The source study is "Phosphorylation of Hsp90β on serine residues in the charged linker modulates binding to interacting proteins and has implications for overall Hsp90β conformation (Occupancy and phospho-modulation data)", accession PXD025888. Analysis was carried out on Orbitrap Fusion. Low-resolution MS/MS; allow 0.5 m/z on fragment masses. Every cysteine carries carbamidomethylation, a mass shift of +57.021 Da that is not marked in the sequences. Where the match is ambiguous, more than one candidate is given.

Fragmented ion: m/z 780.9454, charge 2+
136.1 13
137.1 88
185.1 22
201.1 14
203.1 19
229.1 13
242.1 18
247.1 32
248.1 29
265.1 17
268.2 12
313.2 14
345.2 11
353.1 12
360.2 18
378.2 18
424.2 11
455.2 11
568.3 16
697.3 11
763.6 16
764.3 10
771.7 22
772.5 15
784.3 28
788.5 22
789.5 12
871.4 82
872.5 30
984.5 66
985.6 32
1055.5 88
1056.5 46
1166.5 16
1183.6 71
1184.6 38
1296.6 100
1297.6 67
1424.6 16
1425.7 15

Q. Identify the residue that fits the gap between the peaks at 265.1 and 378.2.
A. Spacing 113.1 -> leucine or isoleucine (L/I), residue mass 113.1.

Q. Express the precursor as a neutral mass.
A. Take the m/z, subtract 1.00728, multiply what remains by 2, and you get 1559.876 Da.

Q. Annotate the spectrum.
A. 185.1: y1 +R[Label:13C(6)15N(4)], 455.2: y4 +AQA, 568.3: y5 +L, 697.3: y6 +E, 784.3: y7 +S, 871.4: y8 +S, 984.5: y9 +L, 1055.5: y10 +A, 1183.6: y11 +Q, 1296.6: y12 +L, 1424.6: y13 +Q, 265.1: b2 +K[Label:13C(6)15N(2)]Q, 378.2: b3 +L, 1166.5: y11-NH3, 247.1: b2-H2O, 360.2: b3-H2O, 771.7: parent-H2O++, 872.5: y8 iso1, 985.6: y9 iso1, 1056.5: y10 iso1, 1184.6: y11 iso1, 1297.6: y12 iso1, 1425.7: y13 iso1

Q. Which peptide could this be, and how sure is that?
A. K[Label:13C(6)15N(2)]QLQALSSELAQAR[Label:13C(6)15N(4)]
Confidence: near certain, 99%

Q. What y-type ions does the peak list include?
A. y1, y4, y5, y6, y7, y8, y9, y10, y11, y12 and y13.

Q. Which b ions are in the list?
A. b2 and b3.

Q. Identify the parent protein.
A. Radixin (RDX, P35241), residues 526 to 539.

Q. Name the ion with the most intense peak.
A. The identity of the m/z 1296.6 peak is y12: the last 12 residues (LQALSSELAQAR), charge 1+.